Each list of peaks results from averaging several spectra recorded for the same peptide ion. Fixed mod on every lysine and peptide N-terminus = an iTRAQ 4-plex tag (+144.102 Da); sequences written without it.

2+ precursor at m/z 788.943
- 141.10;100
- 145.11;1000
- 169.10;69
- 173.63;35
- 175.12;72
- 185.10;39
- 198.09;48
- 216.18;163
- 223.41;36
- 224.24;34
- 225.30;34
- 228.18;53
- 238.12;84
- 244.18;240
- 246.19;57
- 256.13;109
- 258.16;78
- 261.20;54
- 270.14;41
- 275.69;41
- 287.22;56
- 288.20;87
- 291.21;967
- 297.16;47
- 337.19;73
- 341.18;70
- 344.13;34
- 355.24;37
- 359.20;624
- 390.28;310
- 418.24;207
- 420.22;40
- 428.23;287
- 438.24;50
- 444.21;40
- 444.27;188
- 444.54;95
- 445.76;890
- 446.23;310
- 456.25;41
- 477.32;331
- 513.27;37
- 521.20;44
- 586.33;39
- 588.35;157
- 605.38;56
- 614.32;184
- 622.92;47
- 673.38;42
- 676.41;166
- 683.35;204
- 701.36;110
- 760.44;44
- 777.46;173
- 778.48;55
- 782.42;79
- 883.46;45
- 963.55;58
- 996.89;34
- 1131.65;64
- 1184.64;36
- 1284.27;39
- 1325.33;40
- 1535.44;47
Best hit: VDSPASVTAQSVK
Probability: 99%
Alternative assignments: nothing close
Modified residues: only the fixed ones
Calculated monoisotopic mass: 1575.8712 Da
Bonds covered: 11 of 12
From protein: Dihydrolipoyl dehydrogenase 2, chloroplastic (LPD2, F4JLP5)
Protein's organism: Arabidopsis thaliana
Residues the ladder does not order: P4-A5
Peak labels:
291.21	y1 +K
390.28	y2 +V
477.32	y3 +S
605.38	y4 +Q
676.41	y5 +A
777.46	y6 +T
963.55	y8 +SV
1131.65	y10 +PA
244.18	b1 +V
359.20	b2 +D
446.23	b3 +S
614.32	b5 +PA
701.36	b6 +S
588.35	y4-NH3
428.23	b3-H2O
683.35	b6-H2O
782.42	b7-H2O
883.46	b8-H2O
216.18	a1
418.24	a3
586.33	a5
141.10	internal PA-CO
169.10	internal PA
185.10	internal SP
238.12	internal SPA-H2O
256.13	internal SPA
456.25	internal PASVT
145.11	whole tag

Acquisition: Organism of origin: Arabidopsis thaliana. The spectra were recorded with HCD fragmentation.